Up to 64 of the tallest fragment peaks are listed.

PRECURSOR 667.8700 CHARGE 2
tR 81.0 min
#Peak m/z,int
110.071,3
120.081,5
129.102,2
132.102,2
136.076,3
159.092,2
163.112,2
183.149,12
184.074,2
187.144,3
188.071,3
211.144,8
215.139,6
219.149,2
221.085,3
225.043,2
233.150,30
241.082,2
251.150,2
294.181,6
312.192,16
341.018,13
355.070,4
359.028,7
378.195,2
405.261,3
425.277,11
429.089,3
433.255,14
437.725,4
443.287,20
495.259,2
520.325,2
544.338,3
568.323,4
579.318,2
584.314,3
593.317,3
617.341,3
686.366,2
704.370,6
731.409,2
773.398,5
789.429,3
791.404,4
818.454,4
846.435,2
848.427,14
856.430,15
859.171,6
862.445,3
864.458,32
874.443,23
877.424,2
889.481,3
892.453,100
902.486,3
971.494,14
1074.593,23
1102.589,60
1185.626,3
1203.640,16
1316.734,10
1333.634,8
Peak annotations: {"132.102": "y1 +L", "233.150": "y2 +T", "443.287": "y4 +PL", "544.338": "y5 +T", "902.486": "y9", "433.255": "b3 +RYL", "617.341": "b5 +PS", "704.370": "b6 +S", "791.404": "b7 +S", "892.453": "b8 +T", "495.259": "b9²⁺ +P", "1102.589": "b10 +L", "1203.640": "b11 +T", "215.139": "y2-H2O", "425.277": "y4-H2O", "686.366": "b6-H2O", "773.398": "b7-H2O", "874.443": "b8-H2O", "437.725": "b8-H2O²⁺", "971.494": "b9-H2O", "1185.626": "b11-H2O", "593.317": "b11-H2O²⁺", "405.261": "a3", "864.458": "a8", "1074.593": "a10", "183.149": "internal-LP-CO", "211.144": "internal-LP", "294.181": "internal-TPL-H2O", "312.192": "internal-TPL", "136.076": "imm(Y)"}
Top candidate: RYLPSSSTPLTL
Confidence: secure
Modified residues: none
Elemental formula: C60H99N15O19
Precursor mass error: +1.0 ppm
Intensity explained: 75%
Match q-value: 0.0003
Protein's organism: Homo sapiens
Observed mass: 1333.725 Da
Order taken from the database: R1-L3, P4-S5

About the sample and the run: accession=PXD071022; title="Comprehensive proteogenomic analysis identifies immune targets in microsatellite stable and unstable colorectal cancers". Source organism: Homo sapiens. Sample conditions: material: primary tumor tissue (sigmoid colon); clinical group: colon adenocarcinoma; extract: HLA class I peptides (W6/32 immunoprecipitation). Peptides analyzed as is, no protease digest. Acquisition instrument: Orbitrap Ascend.